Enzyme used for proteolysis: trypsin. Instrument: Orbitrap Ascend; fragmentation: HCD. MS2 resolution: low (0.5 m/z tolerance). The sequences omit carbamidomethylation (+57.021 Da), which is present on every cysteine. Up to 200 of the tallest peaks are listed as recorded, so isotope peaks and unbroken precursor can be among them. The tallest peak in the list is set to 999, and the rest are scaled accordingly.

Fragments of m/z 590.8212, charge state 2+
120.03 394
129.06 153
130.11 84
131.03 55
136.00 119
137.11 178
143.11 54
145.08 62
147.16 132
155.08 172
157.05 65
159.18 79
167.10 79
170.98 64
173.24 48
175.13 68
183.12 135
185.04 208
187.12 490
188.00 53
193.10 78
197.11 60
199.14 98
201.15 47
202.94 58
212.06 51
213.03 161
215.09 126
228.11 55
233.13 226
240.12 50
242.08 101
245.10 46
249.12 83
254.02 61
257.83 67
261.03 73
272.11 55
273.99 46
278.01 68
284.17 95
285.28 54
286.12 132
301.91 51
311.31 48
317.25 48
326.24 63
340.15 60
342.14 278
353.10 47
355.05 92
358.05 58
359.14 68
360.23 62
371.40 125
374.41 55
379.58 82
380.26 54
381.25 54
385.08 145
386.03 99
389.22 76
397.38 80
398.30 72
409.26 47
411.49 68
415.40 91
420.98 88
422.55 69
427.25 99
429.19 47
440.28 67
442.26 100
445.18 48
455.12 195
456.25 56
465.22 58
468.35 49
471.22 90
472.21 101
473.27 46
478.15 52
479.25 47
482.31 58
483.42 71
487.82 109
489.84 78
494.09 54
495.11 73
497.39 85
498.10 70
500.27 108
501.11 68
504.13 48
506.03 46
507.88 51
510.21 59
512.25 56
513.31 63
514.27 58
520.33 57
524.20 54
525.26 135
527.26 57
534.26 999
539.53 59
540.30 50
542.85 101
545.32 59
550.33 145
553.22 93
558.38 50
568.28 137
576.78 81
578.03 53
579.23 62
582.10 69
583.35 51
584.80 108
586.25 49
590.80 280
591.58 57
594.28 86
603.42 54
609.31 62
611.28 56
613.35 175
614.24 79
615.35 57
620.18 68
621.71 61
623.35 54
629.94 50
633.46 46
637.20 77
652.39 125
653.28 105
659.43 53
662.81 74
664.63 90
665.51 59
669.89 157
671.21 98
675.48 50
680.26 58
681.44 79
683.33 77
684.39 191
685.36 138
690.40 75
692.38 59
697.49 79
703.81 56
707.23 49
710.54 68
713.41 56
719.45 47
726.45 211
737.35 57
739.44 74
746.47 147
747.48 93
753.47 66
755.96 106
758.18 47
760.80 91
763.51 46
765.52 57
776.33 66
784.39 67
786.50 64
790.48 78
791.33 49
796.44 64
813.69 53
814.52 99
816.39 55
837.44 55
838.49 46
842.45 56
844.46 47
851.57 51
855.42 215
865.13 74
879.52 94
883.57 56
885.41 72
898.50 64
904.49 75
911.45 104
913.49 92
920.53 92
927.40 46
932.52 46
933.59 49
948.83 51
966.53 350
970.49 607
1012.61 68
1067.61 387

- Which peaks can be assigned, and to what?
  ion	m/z
y1 +K(+8.01)	155.08
y3 +MV	385.08
y4 +D	500.27
y5 +I	613.35
y6 +I	726.45
y7 +E	855.42
y8 +D	970.49
y9 +P	1067.61
y9(2+)	534.26
b3 +IPD	326.24
b4 +E	455.12
b5 +I	568.28
b6 +I	681.44
b7 +D	796.44
b8 +M	927.40
y1-H2O	137.11
y7-H2O	837.44
b2-H2O	193.10
b5-H2O	550.33
a2	183.12
a4	427.25
b4 isotope	456.25
y5 isotope	614.24

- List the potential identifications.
  IPDEIIDMVK(+8.01) [confident, 99%]

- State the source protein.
  U6 snRNA-associated Sm-like protein LSm4 (LSM4, Q9Y4Z0), residues 71 to 80.